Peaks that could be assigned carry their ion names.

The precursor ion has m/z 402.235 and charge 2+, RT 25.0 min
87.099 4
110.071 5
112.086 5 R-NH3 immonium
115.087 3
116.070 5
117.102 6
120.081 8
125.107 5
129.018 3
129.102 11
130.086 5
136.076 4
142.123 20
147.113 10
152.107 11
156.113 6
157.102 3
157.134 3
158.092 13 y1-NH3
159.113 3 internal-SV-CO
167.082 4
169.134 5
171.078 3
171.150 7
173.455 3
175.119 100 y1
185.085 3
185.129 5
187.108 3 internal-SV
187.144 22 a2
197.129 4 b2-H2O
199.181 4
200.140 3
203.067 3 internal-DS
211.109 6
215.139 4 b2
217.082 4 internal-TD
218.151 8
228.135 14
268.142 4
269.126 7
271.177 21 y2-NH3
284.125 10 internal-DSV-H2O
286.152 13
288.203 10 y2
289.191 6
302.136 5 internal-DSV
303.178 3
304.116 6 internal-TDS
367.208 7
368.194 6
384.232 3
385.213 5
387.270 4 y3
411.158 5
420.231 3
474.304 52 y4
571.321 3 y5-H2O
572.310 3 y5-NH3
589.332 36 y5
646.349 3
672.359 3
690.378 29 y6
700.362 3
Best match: LTDSVLR
Conf.: 0.99
Modified residues: none; Chemical formula: C34H62N10O12; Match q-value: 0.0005; Protein's organism: Mus musculus; Order taken from the database: none

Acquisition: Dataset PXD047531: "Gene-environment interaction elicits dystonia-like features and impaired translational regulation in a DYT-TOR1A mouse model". The sample comes from Mus musculus. Recorded for this sample: material: cerebral cortex; treatment: naive (no nerve injury); fraction: 5. The proteins had been digested by trypsin. Acquisition details: instrument Orbitrap Fusion, fragmentation HCD.